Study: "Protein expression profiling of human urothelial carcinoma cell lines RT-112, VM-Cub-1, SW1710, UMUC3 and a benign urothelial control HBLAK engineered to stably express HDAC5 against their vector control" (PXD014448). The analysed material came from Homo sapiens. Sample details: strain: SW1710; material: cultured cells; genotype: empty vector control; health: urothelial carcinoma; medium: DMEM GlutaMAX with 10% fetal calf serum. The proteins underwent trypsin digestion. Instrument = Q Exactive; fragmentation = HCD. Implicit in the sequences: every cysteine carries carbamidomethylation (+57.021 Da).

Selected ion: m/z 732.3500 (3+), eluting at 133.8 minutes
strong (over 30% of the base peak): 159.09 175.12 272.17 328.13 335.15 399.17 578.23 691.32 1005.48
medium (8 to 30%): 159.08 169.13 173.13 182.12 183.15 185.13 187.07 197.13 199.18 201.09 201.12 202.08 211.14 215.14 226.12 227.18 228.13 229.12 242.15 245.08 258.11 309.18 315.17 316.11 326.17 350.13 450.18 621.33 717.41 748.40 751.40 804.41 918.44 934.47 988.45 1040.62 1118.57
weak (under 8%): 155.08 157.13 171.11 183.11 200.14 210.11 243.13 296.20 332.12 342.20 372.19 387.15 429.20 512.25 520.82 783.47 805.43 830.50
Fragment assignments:
175.12: y1 +R
335.15: y2 +C
450.18: y3 +D
578.23: y4 +Q
691.32: y5 +L
804.41: y6 +I
918.44: y7 +N
1005.48: y8 +S
1118.57: y9 +L
187.07: b2 +AD
258.11: b3 +A
387.15: b4 +E
988.45: y8-17
159.08: a2
315.17: internal-LSN
316.11: internal-DAE
332.12: internal-DSF-18
342.20: internal-DLL
350.13: internal-DSF
429.20: internal-AEDL
First choice: ADAEDLLDSFLSNILQDCR
Match confidence: 0.99
Close rivals: none in contention
Mods: only the fixed ones
Formula: C92H147N25O35S
Calculated mass: 2194.0212 Da
Cleavages seen: 12 of 18
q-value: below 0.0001
Source protein: MMS19 nucleotide excision repair protein homolog (MMS19, Q96T76)
Protein positions: 339-357
Organism: Homo sapiens
Neutral mass: 2194.028 Da
Residues the ladder does not order: A1-D2, D5-F10